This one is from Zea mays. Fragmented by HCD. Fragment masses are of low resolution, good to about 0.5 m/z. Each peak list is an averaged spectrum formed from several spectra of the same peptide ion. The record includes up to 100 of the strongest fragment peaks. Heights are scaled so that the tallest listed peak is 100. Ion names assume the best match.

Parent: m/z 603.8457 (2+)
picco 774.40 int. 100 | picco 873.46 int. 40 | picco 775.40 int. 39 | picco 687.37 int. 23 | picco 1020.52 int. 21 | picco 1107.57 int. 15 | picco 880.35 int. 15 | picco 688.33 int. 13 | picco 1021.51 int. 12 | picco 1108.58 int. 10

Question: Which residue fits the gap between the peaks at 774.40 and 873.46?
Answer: The difference is 99.06, which corresponds to valine (V), residue mass 99.07.

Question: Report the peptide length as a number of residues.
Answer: Peptide length = 11 residues.

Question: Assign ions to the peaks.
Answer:
ion	m/z
y6	687.37
y6 M+1	688.33
y7	774.40
y7 M+1	775.40
y8	873.46
y9	1020.52
y9 M+1	1021.51
y10	1107.57
y10 M+1	1108.58

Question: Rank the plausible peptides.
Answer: VSFVSTQGILR
Reliability: 99%

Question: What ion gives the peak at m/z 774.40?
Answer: The peak at m/z 774.40 comes from y7, that is, the last 7 residues (STQGILR), charge 1+.

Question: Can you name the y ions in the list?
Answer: y6, y7, y8, y9 and y10.